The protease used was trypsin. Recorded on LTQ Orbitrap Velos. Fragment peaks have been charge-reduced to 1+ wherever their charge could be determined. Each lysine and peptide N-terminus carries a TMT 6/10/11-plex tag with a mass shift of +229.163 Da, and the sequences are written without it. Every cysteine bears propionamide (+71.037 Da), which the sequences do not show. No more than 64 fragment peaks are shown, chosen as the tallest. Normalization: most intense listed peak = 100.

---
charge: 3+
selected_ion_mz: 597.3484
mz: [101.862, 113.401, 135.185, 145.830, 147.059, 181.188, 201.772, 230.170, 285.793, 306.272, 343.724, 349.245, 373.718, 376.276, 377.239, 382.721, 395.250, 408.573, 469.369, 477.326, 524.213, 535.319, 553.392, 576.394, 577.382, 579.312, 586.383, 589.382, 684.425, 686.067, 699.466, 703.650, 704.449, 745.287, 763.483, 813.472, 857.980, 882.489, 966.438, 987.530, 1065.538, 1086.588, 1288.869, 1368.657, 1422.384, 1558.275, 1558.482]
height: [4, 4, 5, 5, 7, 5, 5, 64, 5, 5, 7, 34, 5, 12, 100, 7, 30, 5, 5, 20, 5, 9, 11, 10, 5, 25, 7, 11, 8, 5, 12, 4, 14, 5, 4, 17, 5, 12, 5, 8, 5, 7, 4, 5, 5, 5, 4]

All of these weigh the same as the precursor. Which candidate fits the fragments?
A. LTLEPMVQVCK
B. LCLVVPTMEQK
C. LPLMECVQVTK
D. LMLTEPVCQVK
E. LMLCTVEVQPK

Candidate C. Matched b and y ions per candidate: 1 for A, 1 for B, 9 for C, 1 for D and 1 for E.

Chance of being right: 0.99
Peak identities: 230.170: whole tag, 343.724: y4-H2O++, 376.276: y1, 477.326: y2, 553.392: b3, 576.394: y3, 684.425: b4, 704.449: y4, 813.472: b5, 987.530: b6, 1086.588: b7